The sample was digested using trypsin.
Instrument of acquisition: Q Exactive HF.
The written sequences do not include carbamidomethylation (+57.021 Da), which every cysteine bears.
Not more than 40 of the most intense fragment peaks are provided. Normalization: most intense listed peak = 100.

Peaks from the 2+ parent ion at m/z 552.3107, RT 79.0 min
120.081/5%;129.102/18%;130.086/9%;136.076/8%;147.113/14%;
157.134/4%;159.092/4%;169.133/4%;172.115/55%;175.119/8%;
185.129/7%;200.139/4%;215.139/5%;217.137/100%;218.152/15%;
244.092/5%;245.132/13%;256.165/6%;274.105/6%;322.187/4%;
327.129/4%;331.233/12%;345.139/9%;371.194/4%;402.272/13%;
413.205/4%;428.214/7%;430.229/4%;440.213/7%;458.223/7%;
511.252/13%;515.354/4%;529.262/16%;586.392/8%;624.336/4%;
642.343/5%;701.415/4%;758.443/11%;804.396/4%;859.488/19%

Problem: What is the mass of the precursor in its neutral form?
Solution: Multiplying (m/z − 1.00728) by 2 gives a neutral mass of 1102.607 Da.

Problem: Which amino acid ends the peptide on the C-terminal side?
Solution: Residue: lysine (K).

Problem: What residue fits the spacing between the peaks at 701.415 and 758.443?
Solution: Observed difference: 57.028. Matching residue: glycine (G). Residue mass: 57.021.

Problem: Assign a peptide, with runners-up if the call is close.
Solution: MLTGDALAIAK
Reliability: 99%
Alternative assignments: none close

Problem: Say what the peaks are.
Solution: 129.102 = y1-H2O, 130.086 = y1-NH3, 147.113 = y1, 157.134 = int. AL-CO, 185.129 = int. AL, 200.139 = y2-H2O, 215.139 = int. LT, 217.137 = a2, 218.152 = y2, 244.092 = int. GDA, 245.132 = b2, 256.165 = int. ALA, 274.105 = int. TGD, 331.233 = y3, 345.139 = int. TGDA, 371.194 = int. DALA, 402.272 = y4, 515.354 = y5, 586.392 = y6, 701.415 = y7, 758.443 = y8, 859.488 = y9

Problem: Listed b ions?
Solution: b2.

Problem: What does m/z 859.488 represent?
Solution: m/z 859.488: y9, the last 9 residues (TGDALAIAK), charge 1+.

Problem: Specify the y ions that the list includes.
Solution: y1, y2, y3, y4, y5, y6, y7, y8 and y9.

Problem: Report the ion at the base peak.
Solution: The peak at m/z 217.137 belongs to a2, i.e. the first 2 residues (ML), charge 1+, minus CO.